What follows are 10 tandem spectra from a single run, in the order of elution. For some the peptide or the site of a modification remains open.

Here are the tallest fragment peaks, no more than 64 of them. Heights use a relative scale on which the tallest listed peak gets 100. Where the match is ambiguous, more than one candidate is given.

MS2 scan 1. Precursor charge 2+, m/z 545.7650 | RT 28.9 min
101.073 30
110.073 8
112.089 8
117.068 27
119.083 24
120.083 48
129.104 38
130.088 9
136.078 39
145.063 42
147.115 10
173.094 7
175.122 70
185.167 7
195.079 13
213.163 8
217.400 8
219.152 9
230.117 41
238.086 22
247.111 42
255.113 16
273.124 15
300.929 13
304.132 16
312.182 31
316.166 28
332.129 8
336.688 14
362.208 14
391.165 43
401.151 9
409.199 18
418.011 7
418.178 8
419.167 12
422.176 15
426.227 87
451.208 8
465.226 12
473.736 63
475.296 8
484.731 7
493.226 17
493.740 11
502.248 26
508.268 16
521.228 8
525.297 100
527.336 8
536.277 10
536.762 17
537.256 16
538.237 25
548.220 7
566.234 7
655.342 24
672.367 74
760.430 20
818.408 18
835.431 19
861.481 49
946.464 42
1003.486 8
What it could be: none found
Measured neutral mass: 1089.515 Da

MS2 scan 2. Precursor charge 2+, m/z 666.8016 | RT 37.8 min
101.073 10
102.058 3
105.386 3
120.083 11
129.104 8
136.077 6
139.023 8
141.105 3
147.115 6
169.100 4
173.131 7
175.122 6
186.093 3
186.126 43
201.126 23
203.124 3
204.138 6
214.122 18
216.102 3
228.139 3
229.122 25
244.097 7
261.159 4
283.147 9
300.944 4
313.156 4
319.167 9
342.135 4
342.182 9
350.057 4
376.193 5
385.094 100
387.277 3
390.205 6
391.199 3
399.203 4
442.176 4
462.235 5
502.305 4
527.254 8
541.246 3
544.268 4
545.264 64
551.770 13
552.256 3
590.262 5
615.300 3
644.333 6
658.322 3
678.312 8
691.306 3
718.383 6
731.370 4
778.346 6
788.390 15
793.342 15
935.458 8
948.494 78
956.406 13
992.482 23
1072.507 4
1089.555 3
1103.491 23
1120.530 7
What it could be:
* VEFYDSETGER with an M+1 precursor (prob. 95%)
Theoretical neutral mass: 1330.5677 Da | Matched intensity: 20% | Protein match: WxL domain-containing protein (RAK27_13230, A0AAW9JS57) | Residues: 349-359 | Taxon: Carnobacterium maltaromaticum | Measured neutral mass: 1331.589 Da (M+1 peak)
Labelled peaks:
m/z 102.058: E immonium
m/z 120.083: F immonium
m/z 136.077: Y immonium
m/z 175.122: y1
m/z 201.126: a2
m/z 229.122: b2
m/z 376.193: b3
m/z 462.235: y4
m/z 678.312: y6
m/z 793.342: y7
m/z 956.406: y8
m/z 1103.491: y9

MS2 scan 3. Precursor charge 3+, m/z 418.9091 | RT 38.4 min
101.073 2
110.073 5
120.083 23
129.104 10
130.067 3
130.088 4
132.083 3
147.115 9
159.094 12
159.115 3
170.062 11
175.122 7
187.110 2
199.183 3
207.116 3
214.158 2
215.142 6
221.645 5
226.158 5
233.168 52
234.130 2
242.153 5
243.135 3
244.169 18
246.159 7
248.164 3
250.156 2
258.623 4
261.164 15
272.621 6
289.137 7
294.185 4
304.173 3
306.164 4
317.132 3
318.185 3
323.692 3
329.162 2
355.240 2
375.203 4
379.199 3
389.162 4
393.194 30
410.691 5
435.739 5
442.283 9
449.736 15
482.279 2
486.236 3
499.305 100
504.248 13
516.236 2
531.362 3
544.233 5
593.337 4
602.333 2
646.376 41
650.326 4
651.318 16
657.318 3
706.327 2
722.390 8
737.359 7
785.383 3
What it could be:
* HN[-17.0265]ATHIQIIPK (prob. 70%)
* something unlisted (prob. 30%)
Measured neutral mass: 1253.705 Da
Labelled peaks:
m/z 101.073: Q immonium
m/z 110.073: H immonium
m/z 129.104: y1-18
m/z 130.088: y1-17
m/z 147.115: y1
m/z 226.158: y2-18
m/z 244.169: y2
m/z 272.621: b5^2
m/z 329.162: b6^2
m/z 389.162: b4-18
m/z 393.194: b7^2
m/z 449.736: b8^2
m/z 516.236: a5
m/z 544.233: b5
m/z 657.318: b6
m/z 785.383: b7

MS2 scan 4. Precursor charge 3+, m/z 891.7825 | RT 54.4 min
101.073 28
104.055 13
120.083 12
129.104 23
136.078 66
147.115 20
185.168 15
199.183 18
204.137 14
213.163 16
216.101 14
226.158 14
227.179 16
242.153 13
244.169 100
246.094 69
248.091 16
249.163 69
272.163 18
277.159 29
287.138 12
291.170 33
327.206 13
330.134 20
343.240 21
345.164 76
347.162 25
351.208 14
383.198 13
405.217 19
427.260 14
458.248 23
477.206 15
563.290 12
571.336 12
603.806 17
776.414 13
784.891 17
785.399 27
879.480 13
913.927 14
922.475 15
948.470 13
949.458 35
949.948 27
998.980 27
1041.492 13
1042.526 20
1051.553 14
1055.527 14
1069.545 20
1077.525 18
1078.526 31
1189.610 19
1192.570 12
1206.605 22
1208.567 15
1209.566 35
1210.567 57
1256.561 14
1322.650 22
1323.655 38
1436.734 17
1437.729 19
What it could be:
* YLQSAIVATEDEYFYEHNGVVPK with an M+1 precursor (prob. 99%)
Theoretical neutral mass: 2671.2806 Da | Matched intensity: 35% | Protein match: Transglycosylase domain-containing protein (RAK27_06790, A0AAW9JXX1) | Residues: 321-343 | Taxon: Carnobacterium maltaromaticum | Measured neutral mass: 2672.326 Da (M+1 peak)
Labelled peaks:
m/z 101.073: Q immonium
m/z 120.083: F immonium
m/z 129.104: y1-18
m/z 136.078: Y immonium
m/z 147.115: y1
m/z 226.158: y2-18
m/z 244.169: y2
m/z 249.163: a2
m/z 272.163: int SAI
m/z 277.159: b2
m/z 287.138: int QSA
m/z 343.240: y3
m/z 405.217: b3
m/z 563.290: b5
m/z 879.480: y8
m/z 913.927: y15^2
m/z 998.980: y17^2
m/z 1055.527: y18^2
m/z 1189.610: y10

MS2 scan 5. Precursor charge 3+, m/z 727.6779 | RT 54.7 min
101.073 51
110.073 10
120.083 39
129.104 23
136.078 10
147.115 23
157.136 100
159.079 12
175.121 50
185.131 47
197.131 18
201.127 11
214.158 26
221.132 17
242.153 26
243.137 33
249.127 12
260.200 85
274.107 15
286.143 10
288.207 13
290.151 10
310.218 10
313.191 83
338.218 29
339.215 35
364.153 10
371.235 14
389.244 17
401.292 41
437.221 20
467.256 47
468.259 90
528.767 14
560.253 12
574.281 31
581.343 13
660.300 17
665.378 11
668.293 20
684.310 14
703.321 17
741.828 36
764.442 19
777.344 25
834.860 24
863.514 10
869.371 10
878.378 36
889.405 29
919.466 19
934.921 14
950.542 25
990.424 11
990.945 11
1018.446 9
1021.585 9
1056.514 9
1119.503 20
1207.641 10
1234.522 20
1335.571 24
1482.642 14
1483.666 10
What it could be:
* AIQLSN[+0.9840]AFTDTEWEHFDR (prob. 99%)
Theoretical neutral mass: 2179.9811 Da | Matched intensity: 56% | Protein match: 2,3-bisphosphoglycerate-independent phosphoglycerate mutase (gpmI, A0AAW9K1F3) | Residues: 264-281 | Taxon: Carnobacterium maltaromaticum | Measured neutral mass: 2180.012 Da
Labelled peaks:
m/z 101.073: Q immonium
m/z 110.073: H immonium
m/z 120.083: F immonium
m/z 157.136: a2
m/z 175.121: y1
m/z 185.131: b2
m/z 201.127: int LS
m/z 214.158: int IQ-28
m/z 221.132: int FT-28
m/z 242.153: int IQ
m/z 249.127: int FT
m/z 274.107: int SN[+0.9840]A
m/z 290.151: y2
m/z 313.191: b3
m/z 364.153: int FTD
m/z 437.221: y3
m/z 560.253: y8^2
m/z 574.281: y4
m/z 668.293: y10^2
m/z 703.321: y5
m/z 741.828: y11^2
m/z 777.344: y12^2
m/z 834.860: y13^2
m/z 869.371: y14-18^2
m/z 878.378: y14^2
m/z 889.405: y6
m/z 934.921: y15^2
m/z 990.424: y16-17^2
m/z 1018.446: y7
m/z 1119.503: y8
m/z 1234.522: y9
m/z 1335.571: y10
m/z 1482.642: y11

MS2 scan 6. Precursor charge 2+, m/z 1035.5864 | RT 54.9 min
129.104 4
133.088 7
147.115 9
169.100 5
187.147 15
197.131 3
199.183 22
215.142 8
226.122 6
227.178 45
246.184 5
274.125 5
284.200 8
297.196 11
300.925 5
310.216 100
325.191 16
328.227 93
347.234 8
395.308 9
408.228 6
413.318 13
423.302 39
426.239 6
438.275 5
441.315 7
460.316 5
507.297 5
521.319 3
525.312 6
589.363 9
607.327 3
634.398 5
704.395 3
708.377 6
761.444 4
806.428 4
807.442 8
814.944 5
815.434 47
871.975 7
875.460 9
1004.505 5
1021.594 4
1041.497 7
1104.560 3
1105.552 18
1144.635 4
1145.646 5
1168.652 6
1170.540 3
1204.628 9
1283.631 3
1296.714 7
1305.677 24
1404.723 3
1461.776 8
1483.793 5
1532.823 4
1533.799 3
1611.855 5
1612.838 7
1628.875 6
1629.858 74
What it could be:
* IITIPAGVTVTENGN[+0.9840]EITVK (prob. 70%)
* IITIPAGVTVTEN[+0.9840]GNEITVK (prob. 25%)
Positional isomers that this scan does not fully resolve.
Protein match: Large ribosomal subunit protein uL6 (rplF, A0AAW9K4H2) | Residues: 8-27 | Taxon: Carnobacterium maltaromaticum | Measured neutral mass: 2069.158 Da
Labelled peaks (top candidate):
m/z 129.104: y1-18
m/z 147.115: y1
m/z 169.100: int PA
m/z 187.147: int IT-28
m/z 197.131: int IT-18
m/z 199.183: a2
m/z 215.142: int IT
m/z 226.122: int PAG
m/z 227.178: b2
m/z 246.184: y2
m/z 310.216: b3-18
m/z 325.191: int PAGV
m/z 328.227: b3
m/z 347.234: y3
m/z 413.318: a4
m/z 423.302: b4-18
m/z 426.239: int PAGVT
m/z 441.315: b4
m/z 460.316: y4
m/z 525.312: int PAGVTV
m/z 589.363: y5
m/z 704.395: y6
m/z 806.428: y16-18^2
m/z 815.434: y16^2
m/z 871.975: y17^2
m/z 875.460: y8
m/z 1004.505: y9
m/z 1105.552: y10
m/z 1204.628: y11
m/z 1305.677: y12
m/z 1404.723: y13
m/z 1461.776: y14
m/z 1611.855: y16-18
m/z 1612.838: y16-17
m/z 1629.858: y16

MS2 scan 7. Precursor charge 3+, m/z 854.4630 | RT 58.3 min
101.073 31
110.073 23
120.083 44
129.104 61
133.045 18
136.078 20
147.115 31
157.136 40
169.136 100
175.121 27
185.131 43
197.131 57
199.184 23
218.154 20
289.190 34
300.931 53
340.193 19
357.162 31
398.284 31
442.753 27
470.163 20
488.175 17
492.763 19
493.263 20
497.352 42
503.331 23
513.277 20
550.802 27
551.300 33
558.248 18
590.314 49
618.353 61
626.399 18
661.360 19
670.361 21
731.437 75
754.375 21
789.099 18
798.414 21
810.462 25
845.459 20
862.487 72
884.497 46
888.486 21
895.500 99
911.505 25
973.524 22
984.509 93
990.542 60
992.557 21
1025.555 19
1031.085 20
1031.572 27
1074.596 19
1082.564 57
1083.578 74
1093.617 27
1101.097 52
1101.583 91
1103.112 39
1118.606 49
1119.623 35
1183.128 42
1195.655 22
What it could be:
* PVC[+57.0215]GSGTIPIEAALIGHNIAPGFNR (prob. 90%)
Theoretical neutral mass: 2560.3220 Da | Matched intensity: 34% | Measured neutral mass: 2560.367 Da
Labelled peaks:
m/z 110.073: H immonium
m/z 120.083: F immonium
m/z 133.045: C(cam) immonium
m/z 169.136: a2
m/z 175.121: y1
m/z 197.131: b2
m/z 340.193: int PIE
m/z 357.162: b3
m/z 493.263: y4
m/z 513.277: y9^2
m/z 558.248: b6
m/z 590.314: y5
m/z 661.360: y6
m/z 754.375: b8-18
m/z 888.486: y8
m/z 895.500: y17^2
m/z 1025.555: y9
m/z 1031.085: y20^2
m/z 1074.596: y21^2
m/z 1082.564: y10
m/z 1103.112: y22^2
m/z 1183.128: y23^2
m/z 1195.655: y11

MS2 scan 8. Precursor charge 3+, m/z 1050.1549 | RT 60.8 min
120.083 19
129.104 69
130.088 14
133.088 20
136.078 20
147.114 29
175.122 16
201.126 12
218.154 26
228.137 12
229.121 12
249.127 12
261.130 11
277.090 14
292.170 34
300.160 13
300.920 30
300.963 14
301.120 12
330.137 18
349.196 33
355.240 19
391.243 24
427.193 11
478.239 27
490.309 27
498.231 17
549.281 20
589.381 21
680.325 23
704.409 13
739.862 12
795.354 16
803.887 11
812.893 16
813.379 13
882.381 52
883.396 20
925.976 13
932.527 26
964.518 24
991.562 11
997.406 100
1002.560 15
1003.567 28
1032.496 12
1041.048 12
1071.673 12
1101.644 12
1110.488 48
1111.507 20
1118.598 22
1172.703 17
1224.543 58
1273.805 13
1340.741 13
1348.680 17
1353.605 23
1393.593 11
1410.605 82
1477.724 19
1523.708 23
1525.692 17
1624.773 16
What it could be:
* YKVVVDDIADTEEM[+15.9949]LGENLDSDMAEMAK with an M+1 precursor (prob. 99%)
Theoretical neutral mass: 3146.3981 Da | Matched intensity: 73% | Protein match: Peptide chain release factor 1 (prfA, A0AAW9K1R5) | Residues: 51-78 | Taxon: Carnobacterium maltaromaticum | Measured neutral mass: 3147.443 Da (M+1 peak)
Labelled peaks:
m/z 129.104: y1-18
m/z 130.088: y1-17
m/z 136.078: Y immonium
m/z 147.114: y1
m/z 201.126: y2-17
m/z 218.154: y2
m/z 228.137: int NL
m/z 229.121: int DI
m/z 261.130: int M[+15.9949]L
m/z 277.090: int EM[+15.9949]
m/z 292.170: b2
m/z 300.160: int DIA
m/z 301.120: int GEN
m/z 330.137: int VDD
m/z 349.196: y3
m/z 391.243: b3
m/z 478.239: y4
m/z 490.309: b4
m/z 549.281: y5
m/z 589.381: b5
m/z 680.325: y6
m/z 704.409: b6
m/z 795.354: y7
m/z 803.887: b14-18^2
m/z 812.893: b14^2
m/z 882.381: y8
m/z 932.527: b8
m/z 997.406: y9
m/z 1003.567: b9
m/z 1110.488: y10
m/z 1118.598: b10
m/z 1224.543: y11
m/z 1348.680: b12
m/z 1353.605: y12
m/z 1393.593: y13-17
m/z 1410.605: y13
m/z 1477.724: b13
m/z 1523.708: y14
m/z 1624.773: b14

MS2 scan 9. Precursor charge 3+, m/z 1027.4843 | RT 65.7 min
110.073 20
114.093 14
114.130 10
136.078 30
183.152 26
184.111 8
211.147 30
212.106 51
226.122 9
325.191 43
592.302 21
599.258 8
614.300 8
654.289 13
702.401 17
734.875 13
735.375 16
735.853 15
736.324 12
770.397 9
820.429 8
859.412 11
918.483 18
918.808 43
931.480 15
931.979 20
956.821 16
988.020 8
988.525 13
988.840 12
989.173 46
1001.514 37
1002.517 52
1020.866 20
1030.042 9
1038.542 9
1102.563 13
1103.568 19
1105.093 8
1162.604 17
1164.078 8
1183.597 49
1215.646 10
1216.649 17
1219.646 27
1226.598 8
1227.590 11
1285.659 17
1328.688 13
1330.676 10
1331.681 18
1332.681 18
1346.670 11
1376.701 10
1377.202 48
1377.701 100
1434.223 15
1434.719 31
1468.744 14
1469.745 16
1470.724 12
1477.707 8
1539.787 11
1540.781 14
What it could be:
* MGEEPTHEDVLSYIMYPQVFLEYC[+57.0215]K with an M+2 precursor (prob. 60%)
* something unlisted (prob. 40%)
Measured neutral mass: 3079.431 Da (M+2 peak)
Labelled peaks:
m/z 110.073: H immonium
m/z 136.078: Y immonium
m/z 592.302: y9^2
m/z 599.258: y4
m/z 654.289: b12-18^2
m/z 859.412: y6
m/z 1183.597: y9
m/z 1346.670: y10
m/z 1477.707: y11

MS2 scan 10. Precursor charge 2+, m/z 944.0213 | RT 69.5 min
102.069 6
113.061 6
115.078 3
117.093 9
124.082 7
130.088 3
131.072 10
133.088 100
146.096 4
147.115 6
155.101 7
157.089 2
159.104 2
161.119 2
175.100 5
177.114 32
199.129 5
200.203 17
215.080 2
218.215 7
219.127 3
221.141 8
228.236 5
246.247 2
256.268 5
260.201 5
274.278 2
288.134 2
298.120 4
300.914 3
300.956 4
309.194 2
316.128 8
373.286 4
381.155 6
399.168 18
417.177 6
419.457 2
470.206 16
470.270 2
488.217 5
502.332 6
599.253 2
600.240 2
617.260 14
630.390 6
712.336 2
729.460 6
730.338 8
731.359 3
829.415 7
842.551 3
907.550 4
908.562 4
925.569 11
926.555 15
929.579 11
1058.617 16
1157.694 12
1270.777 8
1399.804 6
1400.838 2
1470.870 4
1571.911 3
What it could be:
* [+43.0058]-GNTTAELVESLVQEIIK (prob. 85%)
* something unlisted (prob. 15%)
Theoretical neutral mass: 1885.9997 Da | Matched intensity: 36% | Protein match: Aldehyde-alcohol dehydrogenase (adhE, A0AAW9JXB7) | Residues: 792-808 | Taxon: Carnobacterium maltaromaticum | Measured neutral mass: 1886.028 Da
Labelled peaks:
m/z 130.088: y1-17
m/z 147.115: y1
m/z 215.080: b2
m/z 260.201: y2
m/z 288.134: a3
m/z 298.120: b3-18
m/z 316.128: b3
m/z 373.286: y3
m/z 399.168: b4-18
m/z 417.177: b4
m/z 470.206: b5-18
m/z 470.270: int LVQE
m/z 488.217: b5
m/z 502.332: y4
m/z 599.253: b6-18
m/z 617.260: b6
m/z 630.390: y5
m/z 712.336: b7-18
m/z 729.460: y6
m/z 829.415: b8
m/z 842.551: y7
m/z 929.579: y8
m/z 1058.617: y9
m/z 1157.694: y10
m/z 1270.777: y11
m/z 1470.870: y13
m/z 1571.911: y14

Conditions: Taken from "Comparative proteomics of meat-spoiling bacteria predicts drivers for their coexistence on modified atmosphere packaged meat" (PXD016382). Conditions of this sample: material: bacterial cells; medium: meat simulation medium; time: exponential growth phase. Digested with trypsin. Instrument: Q Exactive HF-X; fragmentation: HCD.